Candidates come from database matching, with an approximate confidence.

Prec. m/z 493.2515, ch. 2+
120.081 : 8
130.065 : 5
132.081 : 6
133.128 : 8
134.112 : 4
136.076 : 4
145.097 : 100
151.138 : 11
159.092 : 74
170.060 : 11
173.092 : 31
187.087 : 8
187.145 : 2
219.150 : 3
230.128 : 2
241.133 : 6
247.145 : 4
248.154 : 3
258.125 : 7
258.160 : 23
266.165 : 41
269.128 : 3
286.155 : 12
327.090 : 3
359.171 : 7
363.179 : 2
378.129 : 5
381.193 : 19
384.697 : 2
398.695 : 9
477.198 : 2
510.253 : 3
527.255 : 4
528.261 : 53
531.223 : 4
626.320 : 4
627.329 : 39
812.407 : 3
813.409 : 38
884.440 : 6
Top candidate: TAWVFDDK[Label:2H(4)] [99%]
Modifications: a SILAC label on K8
Molecular formula: C46H60[2H]4N10O14
Monoisotopic mass: 984.4855 Da
Error: +3.0 ppm
Cleavages seen: 7 of 7
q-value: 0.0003
Protein match: Eukaryotic translation initiation factor 2 subunit 1 (EIF2S1, P05198)
Position in protein: 134-141
Matched peaks:
imm F 120.08
y1-H2O 133.13
y1-NH3 134.11
a2 145.10
y1 151.14
imm W 159.09
b2 173.09
internal VF-CO 219.15
internal AW-CO 230.13
internal VF 247.15
y2-H2O 248.15
internal AW 258.13
internal WV-CO 258.16
y2 266.17
internal WV 286.16
b3 359.17
y3-H2O 363.18
internal FDD 378.13
y3 381.19
y6-NH3^2+ 398.70
internal VFDD 477.20
y4-H2O 510.25
y4 528.26
y5 627.33
y6 813.41
y7 884.44

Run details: Biological source: Homo sapiens. Conditions of this sample: strain: HAP1; material: cells; dose: 5 µM; time: 4 hours; extract: diGly (ubiquitin remnant) peptide enrichment. The proteins were cleaved with trypsin. Spectra were recorded on Q Exactive Plus using HCD fragmentation.